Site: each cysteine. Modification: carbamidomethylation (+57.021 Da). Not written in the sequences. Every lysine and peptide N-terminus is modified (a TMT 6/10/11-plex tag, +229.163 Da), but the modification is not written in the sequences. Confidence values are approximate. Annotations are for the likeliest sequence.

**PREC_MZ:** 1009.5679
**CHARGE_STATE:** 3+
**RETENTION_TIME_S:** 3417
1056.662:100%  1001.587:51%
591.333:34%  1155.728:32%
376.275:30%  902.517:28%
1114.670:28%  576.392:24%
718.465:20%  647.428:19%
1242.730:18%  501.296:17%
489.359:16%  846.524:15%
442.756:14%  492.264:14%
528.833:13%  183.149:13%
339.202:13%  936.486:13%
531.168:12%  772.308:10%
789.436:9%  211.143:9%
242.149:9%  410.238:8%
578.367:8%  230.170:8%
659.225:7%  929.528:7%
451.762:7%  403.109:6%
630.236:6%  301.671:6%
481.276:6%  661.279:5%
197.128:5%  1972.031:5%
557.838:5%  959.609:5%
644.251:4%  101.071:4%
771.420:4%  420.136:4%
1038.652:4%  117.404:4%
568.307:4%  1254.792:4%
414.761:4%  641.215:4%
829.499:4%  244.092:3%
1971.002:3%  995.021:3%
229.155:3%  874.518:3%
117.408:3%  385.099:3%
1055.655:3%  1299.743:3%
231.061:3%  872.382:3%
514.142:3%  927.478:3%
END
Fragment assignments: 376.275 -> y1, 489.359 -> y2, 576.392 -> y3, 647.428 -> y4, 718.465 -> y5, 846.524 -> y6, 959.609 -> y7, 1056.662 -> y8, 528.833 -> y8(2+), 1155.728 -> y9, 578.367 -> y9(2+), 1254.792 -> y10, 492.264 -> b2, 591.333 -> b3, 789.436 -> b5, 902.517 -> b6, 1001.587 -> b7, 1114.670 -> b8, 1242.730 -> b9, 1299.743 -> b10, 829.499 -> y6-17, 414.761 -> y6-18(2+), 1038.652 -> y8-18, 771.420 -> b5-18, 874.518 -> a6, 183.149 -> internal-PI-28, 197.128 -> internal-VP, 211.143 -> internal-PI, 231.061 -> internal-DD, 242.149 -> internal-LQ, 244.092 -> internal-DQ, 339.202 -> internal-PIQ, 403.109 -> internal-GDDD, 410.238 -> internal-PIQA, 481.276 -> internal-PIQAA, 568.307 -> internal-PIQAAS, 101.071 -> imm(Q), 230.170 -> tag ion
Proposed peptide: FDVPTLVLQGDDDQVVPIQAASLK, firm
Mass error: +2.5 ppm
Explained intensity: 79%
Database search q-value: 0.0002
Order taken from the database: F1-D2, P4-T5, D11-Q14

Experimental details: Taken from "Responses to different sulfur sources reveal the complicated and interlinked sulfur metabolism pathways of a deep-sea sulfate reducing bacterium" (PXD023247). The sample originates from Oceanidesulfovibrio marinus. The sample: run type: fraction series; strain: CS1; material: cells. The sample was digested using trypsin. Precursors were fragmented using HCD; instrument: Q Exactive Plus.